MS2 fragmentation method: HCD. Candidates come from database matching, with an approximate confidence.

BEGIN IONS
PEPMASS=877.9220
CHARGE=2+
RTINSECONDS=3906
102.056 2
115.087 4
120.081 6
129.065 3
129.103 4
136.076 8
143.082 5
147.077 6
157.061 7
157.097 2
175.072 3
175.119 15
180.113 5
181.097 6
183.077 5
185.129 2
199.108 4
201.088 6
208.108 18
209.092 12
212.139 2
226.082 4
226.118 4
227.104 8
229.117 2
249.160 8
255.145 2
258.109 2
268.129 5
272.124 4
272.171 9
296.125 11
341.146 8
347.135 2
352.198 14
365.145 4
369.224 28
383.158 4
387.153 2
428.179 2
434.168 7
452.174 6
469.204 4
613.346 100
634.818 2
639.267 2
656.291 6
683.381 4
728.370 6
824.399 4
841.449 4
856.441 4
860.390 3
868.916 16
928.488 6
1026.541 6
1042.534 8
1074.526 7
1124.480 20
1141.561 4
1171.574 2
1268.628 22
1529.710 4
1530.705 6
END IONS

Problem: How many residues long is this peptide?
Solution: It has 16 residues.

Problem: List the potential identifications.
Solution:
* QPSSSPENSLDPFPPR - 99%

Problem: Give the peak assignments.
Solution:
| m/z | ion |
|---|---|
| 613.346 | y5 |
| 369.224 | y3 |
| 1268.628 | y11 |
| 1124.480 | b11-H2O |
| 208.108 | b2-H2O |
| 868.916 | precursor-H2O²⁺ |
| 175.119 | y1 |
| 352.198 | y3-NH3 |
| 209.092 | b2-NH3 |
| 296.125 | b3-NH3 |
| 272.171 | y2 |
| 1042.534 | y9 |
| 341.146 | int(PEN) |
| 227.104 | int(PE) |
| 157.061 | int(SS-H2O) |
| 120.081 | imm F |
| 656.291 | int(PENSLD) |
| 728.370 | y6 |
| 928.488 | y8 |
| 1530.705 | y14 M+1 |
| 147.077 | int(SS-CO) |
| 226.118 | b2 |
| 1529.710 | y14 |
| 272.124 | int(PSS) |
| 469.204 | b5-H2O |
| 199.108 | int(PE-CO) |
| 383.158 | b4-NH3 |
| 841.449 | y7 |
| 175.072 | int(SS) |
| 634.818 | y11²⁺ |
| 255.145 | y2-NH3 |
| 428.179 | int(SPEN) |
| 229.117 | int(LD) |
| 102.056 | imm E |
| 1171.574 | y10 |

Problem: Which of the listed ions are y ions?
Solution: y1, y2, y3, y5, y6, y7, y8, y9, y10, y11 and y14.

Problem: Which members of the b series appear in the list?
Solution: b2.

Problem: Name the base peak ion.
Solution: Ion: y5. m/z: 613.346. Corresponds to the last 5 residues (PFPPR), charge 1+.